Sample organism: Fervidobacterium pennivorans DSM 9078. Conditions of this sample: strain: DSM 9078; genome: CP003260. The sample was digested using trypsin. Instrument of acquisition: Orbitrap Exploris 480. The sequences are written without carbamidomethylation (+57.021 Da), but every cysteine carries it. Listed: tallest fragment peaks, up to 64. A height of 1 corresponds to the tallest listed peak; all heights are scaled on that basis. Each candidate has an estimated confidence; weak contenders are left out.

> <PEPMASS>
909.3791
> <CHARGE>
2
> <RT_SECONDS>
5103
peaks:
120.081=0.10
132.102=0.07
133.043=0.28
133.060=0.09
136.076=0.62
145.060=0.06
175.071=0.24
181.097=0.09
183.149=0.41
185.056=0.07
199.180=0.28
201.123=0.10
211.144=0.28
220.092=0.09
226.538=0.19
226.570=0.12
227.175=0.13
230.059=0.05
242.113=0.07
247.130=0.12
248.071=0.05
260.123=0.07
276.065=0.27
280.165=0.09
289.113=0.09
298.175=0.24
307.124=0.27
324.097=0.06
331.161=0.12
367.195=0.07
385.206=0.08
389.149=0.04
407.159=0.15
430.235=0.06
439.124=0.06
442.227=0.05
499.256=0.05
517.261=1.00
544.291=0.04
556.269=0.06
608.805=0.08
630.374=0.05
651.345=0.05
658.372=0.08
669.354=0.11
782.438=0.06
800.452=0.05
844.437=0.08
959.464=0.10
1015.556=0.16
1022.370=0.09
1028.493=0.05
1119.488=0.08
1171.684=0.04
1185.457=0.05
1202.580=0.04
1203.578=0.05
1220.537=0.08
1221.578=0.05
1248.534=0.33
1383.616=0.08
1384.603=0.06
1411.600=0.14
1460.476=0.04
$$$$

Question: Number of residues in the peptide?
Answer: 14 amino acid residues.

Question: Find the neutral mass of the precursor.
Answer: M = (m/z − 1.00728) × 2 = 1816.744 Da.

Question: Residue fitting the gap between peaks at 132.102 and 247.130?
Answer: Gap of 115.028 observed, consistent with residue mass 115.027 for aspartate (D).

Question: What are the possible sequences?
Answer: LIFFHGEDCEYCDL (0.99)

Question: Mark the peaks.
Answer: imm. F at 120.08, y1 at 132.10, imm. C(cam) at 133.04, imm. Y at 136.08, a2 at 199.18, b2 at 227.18, y2 at 247.13, y3-H2O at 389.15, y3 at 407.16, a5 at 630.37, b5 at 658.37, b7 at 844.44, b8 at 959.46, b9 at 1119.49, a10 at 1220.54, b10 at 1248.53, b11 at 1411.60

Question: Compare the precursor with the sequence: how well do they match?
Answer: Calculated m/z 909.3791 implies an error of 0.0 ppm.

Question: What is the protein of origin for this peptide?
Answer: Glutaredoxin-like domain protein (Ferpe_1186, H9UCN6), residues 26 to 39.

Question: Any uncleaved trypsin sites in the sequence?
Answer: No missed sites.